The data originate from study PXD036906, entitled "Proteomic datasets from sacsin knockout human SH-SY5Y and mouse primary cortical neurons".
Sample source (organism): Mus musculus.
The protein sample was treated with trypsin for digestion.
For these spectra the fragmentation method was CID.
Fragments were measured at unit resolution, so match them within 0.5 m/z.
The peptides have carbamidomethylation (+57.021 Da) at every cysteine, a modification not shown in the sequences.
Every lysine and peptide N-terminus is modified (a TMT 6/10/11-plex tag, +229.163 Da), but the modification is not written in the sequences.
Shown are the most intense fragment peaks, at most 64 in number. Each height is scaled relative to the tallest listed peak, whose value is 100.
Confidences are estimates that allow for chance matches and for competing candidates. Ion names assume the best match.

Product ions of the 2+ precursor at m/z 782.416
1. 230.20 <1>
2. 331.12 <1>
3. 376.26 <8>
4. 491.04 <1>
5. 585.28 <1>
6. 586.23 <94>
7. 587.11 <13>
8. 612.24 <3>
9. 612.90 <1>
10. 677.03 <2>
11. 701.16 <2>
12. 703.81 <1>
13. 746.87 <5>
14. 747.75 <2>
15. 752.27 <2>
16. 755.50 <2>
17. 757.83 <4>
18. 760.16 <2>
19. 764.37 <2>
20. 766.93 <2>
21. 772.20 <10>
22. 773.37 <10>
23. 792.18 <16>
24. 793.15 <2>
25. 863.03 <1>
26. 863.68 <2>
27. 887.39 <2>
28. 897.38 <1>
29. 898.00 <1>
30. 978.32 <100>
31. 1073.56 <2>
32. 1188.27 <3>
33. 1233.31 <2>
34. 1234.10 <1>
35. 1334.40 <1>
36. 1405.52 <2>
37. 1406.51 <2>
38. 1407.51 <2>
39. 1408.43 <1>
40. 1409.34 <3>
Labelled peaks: 376.26: y1 | 586.23: y3 | 587.11: y3 isotope | 772.20: y5 | 773.37: precursor-H2O^2 | 792.18: b4 | 793.15: b4 isotope | 887.39: y6 | 978.32: b6 | 1188.27: b8
Plausible peptides:
  TCWDADPLK | 0.99
Modified residues: only the fixed ones
Chemical formula: C64[13C]8H112N14[15N]2O20S
Cleavages seen: 4 of 8
Taxon: Mus musculus